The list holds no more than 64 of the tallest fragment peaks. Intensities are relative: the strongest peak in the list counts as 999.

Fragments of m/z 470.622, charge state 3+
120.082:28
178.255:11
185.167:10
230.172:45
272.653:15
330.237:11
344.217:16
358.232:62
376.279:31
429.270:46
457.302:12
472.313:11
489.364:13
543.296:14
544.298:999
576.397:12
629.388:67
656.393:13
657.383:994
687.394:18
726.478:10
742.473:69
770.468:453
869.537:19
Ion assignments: 376.279 = y(1) +K[+229.1629], 489.364 = y(2) +L, 576.397 = y(3) +S, 344.217 = b(1) +[+229.1629]-N, 457.302 = b(2) +L, 687.394 = b(4) +TE, 120.082 = immonium F, 230.172 = tag ion
First choice: [+229.1629]-NLTEFSLK[+229.1629] (0.90)
Modified residues: a TMT 6/10/11-plex tag on the N-terminus and a TMT 6/10/11-plex tag on K8 | Intensity explained: 6% | Cleavages seen: 6 of 7 | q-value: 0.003 | Species: Desulfitobacterium hafniense | Measured neutral mass: 1408.844 Da | Residues the ladder does not order: T3-E4

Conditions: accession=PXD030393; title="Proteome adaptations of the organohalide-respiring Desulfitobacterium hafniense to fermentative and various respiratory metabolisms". Species: Desulfitobacterium hafniense DCB-2. Experimental condition: strain: DCB-2; material: cells; extract: OFF-Gel peptide fraction; fraction: 07. Cleavage enzyme: trypsin. Fragmentation: HCD; instrument: Orbitrap Fusion Lumos.